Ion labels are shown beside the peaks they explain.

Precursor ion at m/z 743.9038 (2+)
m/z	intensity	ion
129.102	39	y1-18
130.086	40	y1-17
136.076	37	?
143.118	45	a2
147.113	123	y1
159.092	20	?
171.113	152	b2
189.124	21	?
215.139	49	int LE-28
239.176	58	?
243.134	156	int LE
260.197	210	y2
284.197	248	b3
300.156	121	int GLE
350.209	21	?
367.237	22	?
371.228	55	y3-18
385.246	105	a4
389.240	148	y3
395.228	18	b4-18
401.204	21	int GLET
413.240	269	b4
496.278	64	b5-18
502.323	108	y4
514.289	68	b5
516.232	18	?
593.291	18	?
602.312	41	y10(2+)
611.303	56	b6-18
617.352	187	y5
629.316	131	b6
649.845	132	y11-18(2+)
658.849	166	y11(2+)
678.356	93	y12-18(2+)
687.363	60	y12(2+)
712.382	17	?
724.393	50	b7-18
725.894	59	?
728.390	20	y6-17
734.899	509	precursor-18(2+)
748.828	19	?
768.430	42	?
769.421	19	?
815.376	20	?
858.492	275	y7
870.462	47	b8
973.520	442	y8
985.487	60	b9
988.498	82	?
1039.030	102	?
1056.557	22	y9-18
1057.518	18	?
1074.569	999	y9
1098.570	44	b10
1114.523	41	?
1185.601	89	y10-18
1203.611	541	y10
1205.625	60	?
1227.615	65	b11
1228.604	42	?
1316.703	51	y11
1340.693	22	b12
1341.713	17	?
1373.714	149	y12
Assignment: LGLETDLQDLELK
Confidence: near certain, 99%
Modifications: none | Molecular formula: C65H111N15O24 | Monoisotopic mass: 1485.7926 Da | Explained intensity: 89% | Cleavages seen: 11 of 12 | Protein: BMP/retinoic acid-inducible neural-specific protein 2 (BRINP2, Q9C0B6) | Position in protein: 503-515

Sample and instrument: Source species: Homo sapiens. Fragmentation = HCD.